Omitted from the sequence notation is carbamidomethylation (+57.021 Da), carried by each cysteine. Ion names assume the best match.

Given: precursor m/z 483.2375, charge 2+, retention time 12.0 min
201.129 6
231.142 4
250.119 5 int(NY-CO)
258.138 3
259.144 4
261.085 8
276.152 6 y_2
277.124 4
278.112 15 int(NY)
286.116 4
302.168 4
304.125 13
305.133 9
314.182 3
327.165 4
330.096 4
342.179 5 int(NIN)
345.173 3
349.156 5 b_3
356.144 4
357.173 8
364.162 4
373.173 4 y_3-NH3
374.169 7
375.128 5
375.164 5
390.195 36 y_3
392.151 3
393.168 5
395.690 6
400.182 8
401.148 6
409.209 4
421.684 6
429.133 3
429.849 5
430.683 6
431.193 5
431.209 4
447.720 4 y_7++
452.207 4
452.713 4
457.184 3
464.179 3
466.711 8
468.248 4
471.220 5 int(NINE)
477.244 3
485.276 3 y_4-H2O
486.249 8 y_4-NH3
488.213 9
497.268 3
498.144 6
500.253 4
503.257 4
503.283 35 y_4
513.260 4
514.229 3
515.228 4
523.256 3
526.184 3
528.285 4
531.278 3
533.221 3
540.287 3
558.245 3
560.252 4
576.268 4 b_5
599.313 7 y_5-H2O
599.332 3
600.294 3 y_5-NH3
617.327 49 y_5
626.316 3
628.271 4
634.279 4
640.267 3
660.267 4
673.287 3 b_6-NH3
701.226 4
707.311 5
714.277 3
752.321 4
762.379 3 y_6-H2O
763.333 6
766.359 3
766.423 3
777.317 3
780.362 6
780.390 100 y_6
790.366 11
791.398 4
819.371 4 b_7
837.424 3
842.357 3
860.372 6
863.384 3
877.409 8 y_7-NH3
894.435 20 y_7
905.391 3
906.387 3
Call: ANYNINEK, probability 99%
Modifications: none
Molecular formula: C41H64N12O15
Theoretical neutral mass: 964.4614 Da
Bond coverage: 7 of 7
Observed mass: 964.460 Da

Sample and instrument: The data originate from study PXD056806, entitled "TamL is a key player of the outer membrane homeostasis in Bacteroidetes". organism=Flavobacterium johnsoniae. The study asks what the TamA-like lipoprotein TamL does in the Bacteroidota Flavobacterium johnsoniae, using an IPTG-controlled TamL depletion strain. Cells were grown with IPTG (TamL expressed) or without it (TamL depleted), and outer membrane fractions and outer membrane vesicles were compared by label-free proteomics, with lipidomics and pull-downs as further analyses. Sample details: medium: CYE medium. Proteins were cut into peptides with trypsin. Data acquired on timsTOF Pro.